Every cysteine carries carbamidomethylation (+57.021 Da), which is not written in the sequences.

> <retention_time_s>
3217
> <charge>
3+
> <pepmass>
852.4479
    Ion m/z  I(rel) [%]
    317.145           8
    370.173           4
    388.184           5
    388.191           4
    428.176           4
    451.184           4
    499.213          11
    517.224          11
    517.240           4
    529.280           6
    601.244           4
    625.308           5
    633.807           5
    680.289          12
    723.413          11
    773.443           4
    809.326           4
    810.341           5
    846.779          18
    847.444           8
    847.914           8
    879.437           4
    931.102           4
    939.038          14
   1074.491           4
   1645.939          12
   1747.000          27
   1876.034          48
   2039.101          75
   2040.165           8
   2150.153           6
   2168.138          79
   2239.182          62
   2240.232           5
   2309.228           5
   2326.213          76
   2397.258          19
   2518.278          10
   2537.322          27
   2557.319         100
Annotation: b4 = 317.145, b5-18 = 370.173, b5 = 388.184, int SAEY = 451.184, b6-18 = 499.213, b6 = 517.224, b12^2 = 633.807, b7 = 680.289, y12^2 = 723.413, b8 = 809.326, parent-17^3 = 846.779, y14 = 1645.939, y15 = 1747.000, y16 = 1876.034, y17 = 2039.101, y18-18 = 2150.153, y18 = 2168.138, y19 = 2239.182, y20-17 = 2309.228, y20 = 2326.213, y21 = 2397.258
Proposed peptide: TGASAEYETTVRPFNTNIMLVLK
Conf.: 0.90
Calculated mass: 2554.3101 Da | Error: +4.6 ppm | Matched intensity: 69% | Cleavages seen: 10 of 22 | From protein: GEVED domain-containing protein (D1632_15945, A0A3M7LAN5) | Location: 156-178 | Organism: Chryseobacterium nematophagum | Precursor neutral mass: 2554.322 Da

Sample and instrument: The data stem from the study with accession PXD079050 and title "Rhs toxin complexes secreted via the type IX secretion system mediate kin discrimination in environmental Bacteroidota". In terms of species, the sample is from Chryseobacterium nematophagum. Recorded for this sample: material: culture supernatant (secreted proteins); genotype: wild type; time: overnight culture; extract: TCA precipitation. Proteins were digested with trypsin. The mass spectrometer used for acquisition was timsTOF HT.